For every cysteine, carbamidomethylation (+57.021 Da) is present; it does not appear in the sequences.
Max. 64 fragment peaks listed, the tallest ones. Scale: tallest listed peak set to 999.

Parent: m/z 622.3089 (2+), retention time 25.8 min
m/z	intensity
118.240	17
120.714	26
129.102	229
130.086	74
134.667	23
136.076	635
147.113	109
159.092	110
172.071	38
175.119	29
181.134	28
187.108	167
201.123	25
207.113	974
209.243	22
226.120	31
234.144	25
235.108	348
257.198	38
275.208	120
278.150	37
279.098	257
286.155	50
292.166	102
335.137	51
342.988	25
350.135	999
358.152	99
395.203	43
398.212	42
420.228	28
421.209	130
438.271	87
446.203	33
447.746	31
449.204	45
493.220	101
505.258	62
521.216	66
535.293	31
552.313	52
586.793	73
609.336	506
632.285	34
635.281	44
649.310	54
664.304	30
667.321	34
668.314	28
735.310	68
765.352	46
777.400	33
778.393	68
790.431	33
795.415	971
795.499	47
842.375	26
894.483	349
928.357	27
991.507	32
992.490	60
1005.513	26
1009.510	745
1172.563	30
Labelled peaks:
m/z 147.113: y1
m/z 275.208: y2
m/z 438.271: y3
m/z 552.313: y4
m/z 609.336: y5
m/z 795.415: y6
m/z 398.212: y6²⁺
m/z 894.483: y7
m/z 447.746: y7²⁺
m/z 1009.510: y8
m/z 505.258: y8²⁺
m/z 1172.563: y9
m/z 586.793: y9²⁺
m/z 235.108: b2
m/z 350.135: b3
m/z 449.204: b4
m/z 635.281: b5
m/z 129.102: y1-H2O
m/z 130.086: y1-NH3
m/z 257.198: y2-H2O
m/z 778.393: y6-NH3
m/z 991.507: y8-H2O
m/z 992.490: y8-NH3
m/z 207.113: a2
m/z 421.209: a4
m/z 172.071: internal GN
m/z 279.098: internal YD
m/z 286.155: internal VW
m/z 292.166: internal YK
m/z 335.137: internal GNY
m/z 358.152: internal WGN
m/z 521.216: internal WGNY
m/z 136.076: Y immonium
m/z 159.092: W immonium
Candidates: {"AYDVWGNYKK": "99%"}
Modifications: none
Formula: C59H82N14O16
Calculated monoisotopic mass: 1242.6033 Da
Mass error: -0.1 ppm
Backbone bonds with an ion: 9 of 9
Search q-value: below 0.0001
Protein match: Uncharacterized protein (Fjoh_0601, A5FMD1)
Organism: Flavobacterium johnsoniae
Order taken from the database: none

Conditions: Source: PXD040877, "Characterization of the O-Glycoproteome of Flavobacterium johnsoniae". Sample organism: Flavobacterium johnsoniae UW101. Experimental condition: strain: UW101; extract: SDS-PAGE gel bands, trypsin digest. Peptides were generated by digestion with trypsin. MS used: Orbitrap Fusion Lumos.